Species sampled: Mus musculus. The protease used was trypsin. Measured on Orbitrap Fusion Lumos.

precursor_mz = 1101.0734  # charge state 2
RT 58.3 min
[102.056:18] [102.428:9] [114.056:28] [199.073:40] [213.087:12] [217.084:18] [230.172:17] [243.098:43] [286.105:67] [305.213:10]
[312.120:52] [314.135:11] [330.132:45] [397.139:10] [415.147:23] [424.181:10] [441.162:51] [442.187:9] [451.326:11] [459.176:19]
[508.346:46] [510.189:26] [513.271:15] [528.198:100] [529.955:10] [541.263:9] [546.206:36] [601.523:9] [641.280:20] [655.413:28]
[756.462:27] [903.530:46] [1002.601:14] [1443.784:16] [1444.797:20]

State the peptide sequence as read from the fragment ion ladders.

Precursor m/z = 1101.0734, charge = 2+, neutral mass = 2200.132 Da.

y series, C-terminal residue first, counted from water plus a proton (19.018):
y1 451.326: +432.308 = K(+304.21)
y2 508.346: +57.020 = G
y3 655.413: +147.067 = F
y4 756.462: +101.049 = T
y5 903.530: +147.068 = F
y6 1002.601: +99.071 = V
y(n) 1443.784: +441.183 = a gap, not read here
Gap between the last y ion and the whole peptide (MH+): 757.36 = a gap, not read here

b series, read from the N-terminus, starting from a proton (1.007):
b1 114.056: +113.049 = A with the terminal +42.01
b2 243.098: +129.042 = E
b3 330.132: +87.034 = S
b4 459.176: +129.044 = E
b5 546.206: +87.030 = S

The complement of y 1443.784 lies 212.16 from b 546.206: possibly L/I + V (order not shown)

So far the sequence reads (+42.01)-AESES{212.16}{441.183}VFTFGK(+304.21), with masses in place of the unread parts.

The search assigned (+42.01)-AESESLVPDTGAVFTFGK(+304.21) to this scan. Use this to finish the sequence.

212.16 = LV (calculated 212.152)
441.183 = PDTGA (calculated 441.186)
The peptide's calculated mass is 2200.122 Da.

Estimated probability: 99%
Peak labels: 528.20: b5-H2O, 312.12: b3-H2O, 441.16: b4-H2O, 508.35: y2, 903.53: y5, 330.13: b3, 243.10: b2, 199.07: internal-ES-H2O, 546.21: b5, 114.06: b1, 655.41: y3, 756.46: y4, 1444.80: y11 13C, 641.28: b6-H2O, 459.18: b4, 102.06: imm. E, 217.08: internal-ES, 1443.78: y11, 1002.60: y6, 213.09: internal-PD, 314.14: internal-PDT, 451.33: y1, 541.26: internal-PDTGAV